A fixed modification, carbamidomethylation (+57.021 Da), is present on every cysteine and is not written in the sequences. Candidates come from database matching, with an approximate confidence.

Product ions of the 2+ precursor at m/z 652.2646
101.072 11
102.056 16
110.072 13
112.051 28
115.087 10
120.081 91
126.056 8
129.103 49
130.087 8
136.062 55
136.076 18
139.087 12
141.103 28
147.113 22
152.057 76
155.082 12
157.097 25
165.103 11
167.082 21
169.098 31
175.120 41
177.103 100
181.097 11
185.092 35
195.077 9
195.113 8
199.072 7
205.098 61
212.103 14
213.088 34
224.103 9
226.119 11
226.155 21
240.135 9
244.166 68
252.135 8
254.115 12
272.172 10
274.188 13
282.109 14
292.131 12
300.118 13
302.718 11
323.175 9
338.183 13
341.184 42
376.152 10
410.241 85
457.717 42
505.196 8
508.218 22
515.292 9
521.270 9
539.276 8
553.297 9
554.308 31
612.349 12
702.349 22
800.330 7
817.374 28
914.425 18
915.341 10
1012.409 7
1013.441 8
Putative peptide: GFSPDYEPS[Phospho]PK (confidence 99%)
Mods: phosphorylation on S9; Chemical formula: C56H79N12O22P; Monoisotopic mass: 1302.5169 Da; Precursor mass error: -1.8 ppm; Share of listed intensity explained: 58%; Backbone bonds with an ion: 6 of 10; Order not shown by the fragments: G1-F2, P4-D5, Y6-E7, P8-S9
Peaks accounted for:
102.06 imm(E)
120.08 imm(F)
129.10 y1-H2O
130.09 y1-NH3
136.08 imm(Y)
147.11 y1
157.10 internal-SP-CO
167.08 internal-SP-H2O
177.10 a2
185.09 internal-SP
205.10 b2
213.09 internal-PD
226.16 y2-H2O
244.17 y2
282.11 internal-SPD-H2O
292.13 b3
300.12 internal-SPD
376.15 internal-PDY
410.24 y4-H3PO4
457.72 y8-H3PO4²⁺
505.20 internal-PDYE
508.22 y4
702.35 y6-H3PO4
800.33 y6
817.37 y7-H3PO4
914.43 y8-H3PO4
1012.41 y8

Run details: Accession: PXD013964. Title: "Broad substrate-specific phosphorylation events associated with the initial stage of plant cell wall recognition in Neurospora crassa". The sample analysed here came from Neurospora crassa. The study asks how Neurospora crassa changes protein phosphorylation in the first minutes after sensing plant cell wall-related sugars. Sucrose-grown wild-type mycelium was starved briefly, then shifted for 2 min to D-galacturonic acid plus L-rhamnose, D-glucose, D-xylose, cellobiose or glucomannodextrins, or kept for 1 h without carbon, with 4 biological replicates. Global proteome and IMAC-enriched phosphoproteome were measured label-free. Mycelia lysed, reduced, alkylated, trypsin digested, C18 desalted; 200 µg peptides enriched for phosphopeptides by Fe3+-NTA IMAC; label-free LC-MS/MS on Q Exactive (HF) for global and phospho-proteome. Conditions of this sample: strain: FGSC 2489; genotype: wild type; medium: Vogel's salts, pre-grown on 2% sucrose; treatment: D-glucose; dose: 2 mM; time: 2 minute; extract: IMAC phosphopeptide enrichment.